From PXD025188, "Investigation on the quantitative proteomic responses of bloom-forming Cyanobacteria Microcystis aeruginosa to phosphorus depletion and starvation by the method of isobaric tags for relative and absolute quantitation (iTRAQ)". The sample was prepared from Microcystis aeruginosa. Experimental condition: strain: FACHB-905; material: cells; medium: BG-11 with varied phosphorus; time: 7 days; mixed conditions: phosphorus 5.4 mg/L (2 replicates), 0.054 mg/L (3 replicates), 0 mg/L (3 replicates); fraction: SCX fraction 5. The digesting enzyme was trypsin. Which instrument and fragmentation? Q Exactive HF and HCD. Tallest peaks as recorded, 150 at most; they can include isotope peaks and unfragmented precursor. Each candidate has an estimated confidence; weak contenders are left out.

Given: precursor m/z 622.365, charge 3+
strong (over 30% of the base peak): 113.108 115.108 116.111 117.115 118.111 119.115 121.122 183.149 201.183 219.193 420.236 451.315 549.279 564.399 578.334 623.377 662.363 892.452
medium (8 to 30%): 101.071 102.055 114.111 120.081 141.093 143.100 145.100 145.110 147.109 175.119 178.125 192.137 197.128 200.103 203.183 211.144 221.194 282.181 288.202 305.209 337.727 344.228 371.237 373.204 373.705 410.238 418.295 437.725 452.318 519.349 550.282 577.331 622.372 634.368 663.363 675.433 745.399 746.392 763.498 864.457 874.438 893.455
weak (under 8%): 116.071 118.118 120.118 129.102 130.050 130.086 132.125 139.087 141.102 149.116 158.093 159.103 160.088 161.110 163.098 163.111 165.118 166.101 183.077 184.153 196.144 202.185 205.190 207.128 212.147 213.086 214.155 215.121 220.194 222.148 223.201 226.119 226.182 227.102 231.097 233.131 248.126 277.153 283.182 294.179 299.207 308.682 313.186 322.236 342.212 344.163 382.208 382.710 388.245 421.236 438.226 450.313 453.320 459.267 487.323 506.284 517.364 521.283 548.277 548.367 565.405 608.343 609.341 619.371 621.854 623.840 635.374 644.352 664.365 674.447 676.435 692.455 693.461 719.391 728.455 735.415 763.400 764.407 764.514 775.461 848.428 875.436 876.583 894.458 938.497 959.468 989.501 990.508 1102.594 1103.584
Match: (+304.21)-DEITEPIAQIK(+304.21), probability 0.99
PTMs: an iTRAQ 8-plex tag on the N-terminus and an iTRAQ 8-plex tag on K11 | Theoretical neutral mass: 1864.0767 Da | Share of listed intensity explained: 53% | Bonds covered: 10 of 10 | Observed mass: 1864.073 Da | Stretches of unproven order: none
Peak identities: y1 451.315; y2 564.399; y3 692.455; y4 763.498; y5 876.583; y6^2 487.323; b1 420.236; b2 549.279; b3 662.363; b4 763.400; b5 892.452; b6 989.501; b7 1102.594; y3-18 674.447; y3-17 675.433; b3-18 644.352; b4-18 745.399; b5-18 874.438; a2 521.283; a3 634.368; a4 735.415; a5 864.457; internal PIA 282.181; internal IAQ 313.186; internal PIAQ 410.238; immonium Q 101.071; immonium E 102.055; tag ion 305.209; tag reporter 113.108; tag reporter 114.111; tag reporter 115.108; tag reporter 116.111; tag reporter 117.115; tag reporter 118.111; tag reporter 118.118; tag reporter 119.115; tag reporter 120.118; tag reporter 121.122; internal PIA iso1 283.182; b1 iso1 421.236; y1 iso1 452.318; y1 iso2 453.320; b2 iso1 550.282; y2 iso1 565.405; a3 iso1 635.374; b3 iso1 663.363; b3 iso2 664.365; y3-17 iso1 676.435; y3 iso1 693.461; b4 iso1 764.407; b5-18 iso1 875.436; b5 iso1 893.455; b5 iso2 894.458; b6 iso1 990.508